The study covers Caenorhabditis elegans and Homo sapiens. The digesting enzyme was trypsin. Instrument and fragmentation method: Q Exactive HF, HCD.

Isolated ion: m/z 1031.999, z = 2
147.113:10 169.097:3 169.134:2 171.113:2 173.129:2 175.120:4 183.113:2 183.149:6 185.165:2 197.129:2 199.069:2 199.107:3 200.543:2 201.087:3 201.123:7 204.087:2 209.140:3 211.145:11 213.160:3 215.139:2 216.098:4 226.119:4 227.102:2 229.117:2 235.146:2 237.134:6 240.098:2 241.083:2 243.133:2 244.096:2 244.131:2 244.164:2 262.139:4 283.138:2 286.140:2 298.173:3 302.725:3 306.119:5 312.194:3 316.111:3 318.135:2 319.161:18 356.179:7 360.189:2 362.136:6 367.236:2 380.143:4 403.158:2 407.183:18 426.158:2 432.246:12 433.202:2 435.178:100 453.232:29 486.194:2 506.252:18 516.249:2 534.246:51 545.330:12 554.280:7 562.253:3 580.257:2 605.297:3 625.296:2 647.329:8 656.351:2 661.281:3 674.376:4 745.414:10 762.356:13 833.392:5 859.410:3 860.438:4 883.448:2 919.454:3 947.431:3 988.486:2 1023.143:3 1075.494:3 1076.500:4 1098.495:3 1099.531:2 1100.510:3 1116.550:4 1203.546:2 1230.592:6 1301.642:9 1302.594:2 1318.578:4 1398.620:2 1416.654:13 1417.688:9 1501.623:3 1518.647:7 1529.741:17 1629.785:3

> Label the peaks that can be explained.
- 147.113: y1+ +K
- 262.139: y2+ +D
- 319.161: y3+ +G
- 432.246: y4+ +L
- 545.330: y5+ +L
- 674.376: y6+ +E
- 745.414: y7+ +A
- 860.438: y8+ +D
- 988.486: y9+ +Q
- 1116.550: y10+ +Q
- 1230.592: y11+ +N
- 1301.642: y12+ +A
- 1416.654: y13+ +D
- 1529.741: y14+ +I
- 883.448: y16++ +HV
- 435.178: b3+ +[Gln->pyro-Glu]-QWH
- 534.246: b4+ +V
- 647.329: b5+ +I
- 762.356: b6+ +D
- 833.392: b7+ +A
- 947.431: b8+ +N
- 1075.494: b9+ +Q
- 1203.546: b10+ +Q
- 1318.578: b11+ +D
- 1518.647: b13+ +AE
- 244.131: y2-H2O+
- 656.351: y6-H2O+
- 1099.531: y10-NH3+
- 1501.623: b13-NH3+
- 407.183: a3+
- 506.252: a4+
- 171.113: internal-LG
- 185.165: internal-VI-CO
- 201.087: internal-AE
- 201.123: internal-ID-CO
- 209.140: internal-HV-CO
- 213.160: internal-VI
- 215.139: internal-EL-CO
- 229.117: internal-ID
- 237.134: internal-HV
- 243.133: internal-EL
- 286.140: internal-LGD
- 316.111: internal-DAE
- 486.194: internal-NQQD
- 1076.500: b9+ M+1

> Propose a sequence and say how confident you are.
#1 [Gln->pyro-Glu]-QWHVIDANQQDAELLGDK (confident)

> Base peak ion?
The signal at m/z 435.178 corresponds to b3+, namely the first 3 residues (QWH), charge 1+.